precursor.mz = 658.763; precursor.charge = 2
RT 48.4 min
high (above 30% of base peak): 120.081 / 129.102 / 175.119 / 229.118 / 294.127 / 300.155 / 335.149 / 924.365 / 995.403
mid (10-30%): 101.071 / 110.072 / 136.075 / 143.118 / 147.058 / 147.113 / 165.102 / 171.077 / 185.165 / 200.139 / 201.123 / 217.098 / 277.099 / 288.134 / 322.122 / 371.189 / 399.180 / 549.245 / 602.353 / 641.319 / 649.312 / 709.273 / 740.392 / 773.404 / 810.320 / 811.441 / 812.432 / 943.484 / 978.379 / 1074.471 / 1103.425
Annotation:
ion	m/z
y1 +R	175.12
y2 +C(+57.02)	335.15
y4 +VD	549.25
y5 +C(+57.02)	709.27
y6 +T	810.32
y7 +N	924.37
y8 +A	995.40
b2 +FC(+71.04)	322.12
y8-NH3	978.38
a2	294.13
imm F	120.08
Suggested sequence: FC(+71.04)ANTC(+57.02)VDC(+57.02)R
Chance of being right: 75%
Competing matches: another sequence or form (25%)

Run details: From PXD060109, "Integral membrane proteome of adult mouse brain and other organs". Species of origin: Mus musculus. The sample: genotype: wild type; material: bladder; extract: integral membrane fraction (carbonate-extracted); time: adult. Proteins were digested with trypsin.